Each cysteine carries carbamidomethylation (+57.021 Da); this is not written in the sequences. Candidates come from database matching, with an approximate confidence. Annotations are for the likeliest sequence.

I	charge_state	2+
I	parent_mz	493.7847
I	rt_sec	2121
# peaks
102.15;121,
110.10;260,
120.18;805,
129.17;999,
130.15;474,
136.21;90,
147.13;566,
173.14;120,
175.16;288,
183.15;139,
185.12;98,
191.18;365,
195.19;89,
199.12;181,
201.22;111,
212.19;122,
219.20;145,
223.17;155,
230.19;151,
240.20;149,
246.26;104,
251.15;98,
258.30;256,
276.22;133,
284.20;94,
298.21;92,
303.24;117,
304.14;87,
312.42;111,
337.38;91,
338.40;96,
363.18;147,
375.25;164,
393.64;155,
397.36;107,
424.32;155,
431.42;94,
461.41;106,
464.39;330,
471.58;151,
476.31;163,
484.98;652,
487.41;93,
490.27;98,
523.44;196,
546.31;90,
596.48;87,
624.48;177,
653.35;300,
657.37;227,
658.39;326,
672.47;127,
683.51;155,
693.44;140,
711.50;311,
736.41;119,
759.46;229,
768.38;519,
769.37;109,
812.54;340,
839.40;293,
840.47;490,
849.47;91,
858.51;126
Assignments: [(147.13, "y1+ +K"), (276.22, "y2+ +E"), (363.18, "y3+ +S"), (464.39, "y4+ +T"), (183.15, "b1+ +(+26)-R"), (424.32, "b3+ +LQ"), (523.44, "b4+ +V"), (624.48, "b5+ +T"), (711.50, "b6+ +S"), (840.47, "b7+ +E"), (129.17, "y1-H2O+"), (546.31, "y5-NH3+"), (693.44, "b6-H2O+"), (484.98, "parent-H2O++")]
Top candidate: (+26)-RLQVTSEK [medium, 80%] or other [very low, 20%]
Neutral mass: 985.555 Da

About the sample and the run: Conditions of this sample: organism: Salmonella enterica serovar Typhimurium; material: cells; medium: M9CA medium with glucose. Digestion enzyme: trypsin. Tandem mass spectra were obtained on Orbitrap Fusion Lumos. Fragment masses are of low resolution, good to about 0.5 m/z.